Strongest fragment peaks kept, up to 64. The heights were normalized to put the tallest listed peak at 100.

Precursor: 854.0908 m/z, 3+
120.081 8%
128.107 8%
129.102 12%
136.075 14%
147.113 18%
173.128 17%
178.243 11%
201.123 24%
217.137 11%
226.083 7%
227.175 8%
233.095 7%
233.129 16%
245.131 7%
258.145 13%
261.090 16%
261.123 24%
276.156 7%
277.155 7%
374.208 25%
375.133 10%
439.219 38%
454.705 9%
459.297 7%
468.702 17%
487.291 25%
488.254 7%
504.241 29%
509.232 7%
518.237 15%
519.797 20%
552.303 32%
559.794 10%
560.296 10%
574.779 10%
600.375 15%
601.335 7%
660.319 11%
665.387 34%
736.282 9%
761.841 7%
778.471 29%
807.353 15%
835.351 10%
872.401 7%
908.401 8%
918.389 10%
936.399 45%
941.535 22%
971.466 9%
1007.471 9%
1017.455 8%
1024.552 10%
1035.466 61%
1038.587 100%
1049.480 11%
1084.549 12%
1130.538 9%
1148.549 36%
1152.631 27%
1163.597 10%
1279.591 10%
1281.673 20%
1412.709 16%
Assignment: VTDTDKM[Oxidation]EVLMENPYILIYEK
Estimated probability: 99%
Other candidates: none
Elemental formula: C114H182N24O38S2
Theoretical neutral mass: 2559.2488 Da
Precursor error: +0.7 ppm
Explained intensity: 85%
Backbone bonds with an ion: 16 of 20
Cleavage: one end was not made by the enzyme
Order taken from the database: V1-T2, D3-K6
Peak annotations:
129.10 → y1-H2O
136.08 → imm(Y)
147.11 → y1
173.13 → a2
201.12 → b2
217.14 → internal-LM-CO
227.18 → internal-IL
233.10 → internal-ME-CO
233.13 → internal-PY-CO
245.13 → internal-LM
258.15 → y2-H2O
261.09 → internal-ME
261.12 → internal-PY
276.16 → y2
277.16 → internal-YI
374.21 → internal-PYI
375.13 → internal-MEN
439.22 → y3
468.70 → b8(2+)
487.29 → internal-PYIL
488.25 → internal-NPYI
509.23 → b9-H2O(2+)
518.24 → b9(2+)
519.80 → y8(2+)
552.30 → y4
574.78 → b10(2+)
600.38 → internal-PYILI
660.32 → b6
665.39 → y5
761.84 → b13(2+)
778.47 → y6
807.35 → b7
872.40 → b8-CH4SO
908.40 → a8
918.39 → b8-H2O
936.40 → b8
941.54 → y7
971.47 → b9-CH4SO
1007.47 → a9
1017.46 → b9-H2O
1035.47 → b9
1038.59 → y8
1084.55 → b10-CH4SO
1130.54 → b10-H2O
1148.55 → b10
1152.63 → y9
1279.59 → b11
1281.67 → y10
1412.71 → y11

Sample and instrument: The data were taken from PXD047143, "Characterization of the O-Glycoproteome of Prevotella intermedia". The analysed material came from Prevotella intermedia ATCC 25611 = DSM 20706. Conditions of this sample: strain: ATCC 25611. Digestion protease: trypsin. Spectra from Orbitrap Fusion Lumos, fragmentation method HCD.